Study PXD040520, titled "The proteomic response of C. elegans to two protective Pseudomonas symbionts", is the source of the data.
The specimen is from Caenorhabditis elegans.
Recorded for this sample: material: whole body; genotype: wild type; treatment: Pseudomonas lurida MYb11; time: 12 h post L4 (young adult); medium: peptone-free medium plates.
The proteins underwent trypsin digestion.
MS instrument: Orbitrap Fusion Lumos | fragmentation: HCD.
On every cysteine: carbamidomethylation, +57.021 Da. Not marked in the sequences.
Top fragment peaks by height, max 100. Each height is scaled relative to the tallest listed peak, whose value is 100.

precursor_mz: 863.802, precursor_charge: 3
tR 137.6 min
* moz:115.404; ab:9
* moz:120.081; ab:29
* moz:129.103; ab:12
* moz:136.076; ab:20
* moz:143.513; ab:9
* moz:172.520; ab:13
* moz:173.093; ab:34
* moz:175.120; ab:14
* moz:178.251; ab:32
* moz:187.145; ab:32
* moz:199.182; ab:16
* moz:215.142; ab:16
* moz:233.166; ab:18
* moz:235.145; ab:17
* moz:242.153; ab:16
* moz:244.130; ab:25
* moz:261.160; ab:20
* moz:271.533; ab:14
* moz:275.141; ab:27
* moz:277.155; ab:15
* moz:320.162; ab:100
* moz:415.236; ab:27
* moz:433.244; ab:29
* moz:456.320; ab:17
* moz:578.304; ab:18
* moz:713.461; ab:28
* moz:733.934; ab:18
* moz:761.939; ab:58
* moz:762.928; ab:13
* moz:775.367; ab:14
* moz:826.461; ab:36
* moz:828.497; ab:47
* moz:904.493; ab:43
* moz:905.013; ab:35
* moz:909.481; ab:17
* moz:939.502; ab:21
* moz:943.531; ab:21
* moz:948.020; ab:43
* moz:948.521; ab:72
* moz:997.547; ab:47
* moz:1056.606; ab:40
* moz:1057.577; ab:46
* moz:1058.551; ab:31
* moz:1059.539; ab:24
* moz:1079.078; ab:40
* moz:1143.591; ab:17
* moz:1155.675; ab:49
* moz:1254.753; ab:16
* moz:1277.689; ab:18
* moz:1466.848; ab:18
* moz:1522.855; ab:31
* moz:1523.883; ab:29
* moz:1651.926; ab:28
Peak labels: y4+ = 456.320, y6+ = 713.461, y7+ = 828.497, y8+ = 943.531, y9+ = 1056.606, y10+ = 1155.675, y11+ = 1254.753, y14+ = 1522.855, y14++ = 761.939, y15+ = 1651.926, y15++ = 826.461, y17++ = 904.493, y18++ = 948.020, y19++ = 997.547, y20++ = 1079.078, b2+ = 173.093, b3+ = 320.162, b4+ = 433.244, y1-H2O+ = 129.103, y18-NH3++ = 939.502, b4-H2O+ = 415.236, b5-H2O+ = 578.304, b20-H2O++ = 1058.551, internal FL-CO = 233.166, internal VSG = 244.130, internal FL = 261.160, internal LY = 277.155, F immonium = 120.081, Y immonium = 136.076, y18++ iso1 = 948.521
Proposed sequence: TAFLYVSGVEGPNVVLDDRTPIVK
Est. probability: 99%
Monoisotopic mass: 2588.3850 Da
Protein: Peptidase S28 (pcp-2, G5EFJ8)
Organism: Caenorhabditis elegans